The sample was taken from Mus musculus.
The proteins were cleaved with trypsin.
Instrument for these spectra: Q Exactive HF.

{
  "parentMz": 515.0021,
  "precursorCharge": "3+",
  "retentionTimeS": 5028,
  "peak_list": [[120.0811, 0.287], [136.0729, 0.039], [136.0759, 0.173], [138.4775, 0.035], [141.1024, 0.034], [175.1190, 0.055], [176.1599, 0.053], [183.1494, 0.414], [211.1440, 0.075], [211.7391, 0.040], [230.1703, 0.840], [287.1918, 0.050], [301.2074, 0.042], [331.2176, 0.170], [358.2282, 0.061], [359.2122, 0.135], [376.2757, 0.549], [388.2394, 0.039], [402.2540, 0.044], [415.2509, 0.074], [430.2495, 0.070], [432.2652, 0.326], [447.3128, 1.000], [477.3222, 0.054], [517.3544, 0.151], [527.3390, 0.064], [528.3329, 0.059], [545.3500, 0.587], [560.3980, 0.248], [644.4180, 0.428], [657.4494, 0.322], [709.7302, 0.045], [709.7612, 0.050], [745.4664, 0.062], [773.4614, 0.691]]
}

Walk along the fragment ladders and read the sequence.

The precursor has m/z 515.0021 and charge 3+, which gives a neutral mass of 1541.984 Da.

y series from the C-terminal end, starting value H2O + H+ (19.018):
y1 376.2757: +357.2579 = K(+229.16)
y2 447.3128: +71.0371 = A
y3 560.3980: +113.0852 = L/I
y4 657.4494: +97.0514 = P
Last y ion to MH+: 885.54 = a gap, left open

The b series is read from the N-terminus and starts from a proton (1.007):
b1 331.2176: +330.2103 = T with the terminal +229.16
b2 432.2652: +101.0476 = T
b3 545.3500: +113.0848 = L/I
b4 644.4180: +99.0680 = V
b5 773.4614: +129.0434 = E

From b 773.4614, y 657.4494 and the neutral mass: 113.09 = L/I

Calculated mass 1541.980 Da; matched peptide [TMT6plex]-TTLVELPIAK[TMT6plex]. The masses do not tell L from I, so that choice is not read from the ladders.

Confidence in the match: near certain
Ion assignments: internal LP-CO = 183.15, internal LP = 211.14, whole tag = 230.17, b1 = 331.22, y1 = 376.28, b2 = 432.27, y2 = 447.31, a3 = 517.35, b3-H2O = 527.34, b3 = 545.35, y3 = 560.40, b4 = 644.42, y4 = 657.45, a5 = 745.47, b5 = 773.46